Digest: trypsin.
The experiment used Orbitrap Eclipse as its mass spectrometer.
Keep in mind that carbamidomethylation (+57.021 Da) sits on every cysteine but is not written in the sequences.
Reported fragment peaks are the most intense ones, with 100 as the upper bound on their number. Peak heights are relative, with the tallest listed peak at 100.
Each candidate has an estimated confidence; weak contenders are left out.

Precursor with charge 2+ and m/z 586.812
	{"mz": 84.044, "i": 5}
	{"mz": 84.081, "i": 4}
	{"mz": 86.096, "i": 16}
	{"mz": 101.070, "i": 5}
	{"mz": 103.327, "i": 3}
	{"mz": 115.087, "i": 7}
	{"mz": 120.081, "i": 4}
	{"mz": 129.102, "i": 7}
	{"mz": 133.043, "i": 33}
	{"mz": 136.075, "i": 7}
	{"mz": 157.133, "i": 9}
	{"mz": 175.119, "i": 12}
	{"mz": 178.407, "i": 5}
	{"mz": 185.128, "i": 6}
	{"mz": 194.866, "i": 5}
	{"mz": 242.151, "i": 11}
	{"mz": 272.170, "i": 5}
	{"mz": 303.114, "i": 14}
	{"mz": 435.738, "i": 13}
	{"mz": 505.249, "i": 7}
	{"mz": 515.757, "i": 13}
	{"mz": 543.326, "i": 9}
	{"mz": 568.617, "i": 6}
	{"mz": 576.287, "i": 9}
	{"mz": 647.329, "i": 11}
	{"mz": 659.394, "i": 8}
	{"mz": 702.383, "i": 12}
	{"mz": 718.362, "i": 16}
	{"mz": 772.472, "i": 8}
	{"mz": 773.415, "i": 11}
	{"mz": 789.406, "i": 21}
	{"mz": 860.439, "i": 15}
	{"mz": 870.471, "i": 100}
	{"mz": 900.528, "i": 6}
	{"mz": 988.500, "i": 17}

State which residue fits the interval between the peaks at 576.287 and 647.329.
Subtraction gives 71.042, which matches the residue mass of alanine (A) (71.037).

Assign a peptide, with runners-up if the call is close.
ALGAAAAAAGWSR
Certainty: confident, 99%

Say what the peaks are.
- 175.119: y1
- 505.249: y4
- 576.287: y5
- 647.329: y6
- 718.362: y7
- 789.406: y8
- 860.439: y9
- 988.500: y11
- 185.128: b2
- 242.151: b3
- 157.133: a2
- 86.096: immonium L/I